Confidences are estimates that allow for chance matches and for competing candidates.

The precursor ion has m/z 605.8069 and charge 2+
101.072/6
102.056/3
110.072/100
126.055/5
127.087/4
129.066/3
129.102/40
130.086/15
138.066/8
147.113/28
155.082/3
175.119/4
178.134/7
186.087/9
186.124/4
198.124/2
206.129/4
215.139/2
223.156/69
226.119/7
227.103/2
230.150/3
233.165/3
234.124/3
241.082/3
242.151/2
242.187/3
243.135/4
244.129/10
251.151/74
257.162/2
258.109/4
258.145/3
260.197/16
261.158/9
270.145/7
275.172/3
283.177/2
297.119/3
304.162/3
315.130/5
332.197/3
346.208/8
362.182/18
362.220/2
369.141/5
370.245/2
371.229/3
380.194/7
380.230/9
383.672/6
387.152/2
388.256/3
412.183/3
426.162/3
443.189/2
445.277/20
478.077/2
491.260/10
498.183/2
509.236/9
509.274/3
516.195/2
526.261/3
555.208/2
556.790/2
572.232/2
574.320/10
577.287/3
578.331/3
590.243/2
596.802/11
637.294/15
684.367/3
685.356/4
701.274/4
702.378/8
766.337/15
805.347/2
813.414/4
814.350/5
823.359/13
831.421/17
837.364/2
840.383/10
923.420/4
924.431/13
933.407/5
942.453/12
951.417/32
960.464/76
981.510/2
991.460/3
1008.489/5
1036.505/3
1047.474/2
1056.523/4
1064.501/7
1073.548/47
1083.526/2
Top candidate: HLEEQEGQLK
Certainty: 70%
Other contenders: HLEQ[Deamidated]QEGQLK, 20%
More than one sequence is compatible with the scan.
Fragment matches for the first candidate:
  101.072 imm Q
  102.056 imm E
  110.072 imm H
  129.102 y1-18
  130.086 y1-17
  147.113 y1
  186.087 int. GQ
  215.139 int. LE-28
  223.156 a2
  242.151 int. QL
  242.187 y2-18
  243.135 int. LE
  251.151 b2
  258.109 int. EQ
  260.197 y2
  297.119 int. QEG-18
  315.130 int. QEG
  362.182 b3-18
  369.141 int. EEQ-18
  370.245 y3-18
  371.229 y3-17
  380.194 b3
  383.672 b6^2
  387.152 int. EEQ
  388.256 y3
  412.183 b7^2
  443.189 int. QEGQ
  445.277 y4
  509.236 b4
  516.195 int. EEQE
  574.320 y5
  596.802 precursor-18^2
  637.294 b5
  684.367 y6-18
  685.356 y6-17
  702.378 y6
  766.337 b6
  805.347 b7-18
  813.414 y7-18
  823.359 b7
  831.421 y7
  923.420 a8
  933.407 b8-18
  942.453 y8-18
  951.417 b8
  960.464 y8
  1036.505 a9
  1047.474 b9-17
  1056.523 y9-17
  1064.501 b9
  1073.548 y9

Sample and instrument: The sample is from Homo sapiens. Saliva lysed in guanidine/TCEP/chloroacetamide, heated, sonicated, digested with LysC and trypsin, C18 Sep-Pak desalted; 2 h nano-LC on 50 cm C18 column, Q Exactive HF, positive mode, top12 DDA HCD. Sample details: material: stimulated saliva; extract: LysC and trypsin digest; method: nano-LC C18 reversed phase, Q Exactive HF, top12 DDA HCD. Digestion enzyme: trypsin. Fragmentation | HCD.